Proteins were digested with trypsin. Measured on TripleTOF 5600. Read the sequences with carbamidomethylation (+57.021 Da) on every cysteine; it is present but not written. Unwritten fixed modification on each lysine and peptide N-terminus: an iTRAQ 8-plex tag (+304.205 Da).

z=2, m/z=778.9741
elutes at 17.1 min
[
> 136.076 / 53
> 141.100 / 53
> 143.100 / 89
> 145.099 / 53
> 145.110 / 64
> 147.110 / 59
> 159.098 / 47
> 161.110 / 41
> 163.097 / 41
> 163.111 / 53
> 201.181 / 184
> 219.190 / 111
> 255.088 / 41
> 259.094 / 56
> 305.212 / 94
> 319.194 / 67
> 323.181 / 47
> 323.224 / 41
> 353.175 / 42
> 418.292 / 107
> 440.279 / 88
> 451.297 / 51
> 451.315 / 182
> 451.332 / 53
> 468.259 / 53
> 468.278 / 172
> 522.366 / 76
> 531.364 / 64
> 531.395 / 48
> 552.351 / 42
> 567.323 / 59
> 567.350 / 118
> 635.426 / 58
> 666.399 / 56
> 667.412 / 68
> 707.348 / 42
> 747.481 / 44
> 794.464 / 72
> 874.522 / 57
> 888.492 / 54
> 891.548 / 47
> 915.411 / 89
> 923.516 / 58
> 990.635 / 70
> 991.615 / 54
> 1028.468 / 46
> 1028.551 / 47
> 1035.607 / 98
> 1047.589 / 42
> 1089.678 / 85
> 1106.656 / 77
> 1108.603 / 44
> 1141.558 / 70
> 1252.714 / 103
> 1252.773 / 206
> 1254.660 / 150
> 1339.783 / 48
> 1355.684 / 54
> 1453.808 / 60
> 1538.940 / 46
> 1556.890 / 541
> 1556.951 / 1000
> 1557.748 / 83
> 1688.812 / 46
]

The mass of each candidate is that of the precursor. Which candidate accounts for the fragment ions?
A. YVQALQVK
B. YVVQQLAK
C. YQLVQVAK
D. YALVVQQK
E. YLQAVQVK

B
Matched b and y ions by option: 6 for A, 9 for B, 5 for C, 4 for D and 4 for E.

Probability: 99%
Fragment annotation: 136.076 imm. Y, 305.212 intact tag, 440.279 a1, 451.315 y1, 468.278 b1, 567.350 b2, 635.426 y3, 666.399 b3, 794.464 b4, 874.522 y5-17, 891.548 y5, 990.635 y6, 1035.607 b6, 1089.678 y7, 1106.656 b7, 1556.951 precursor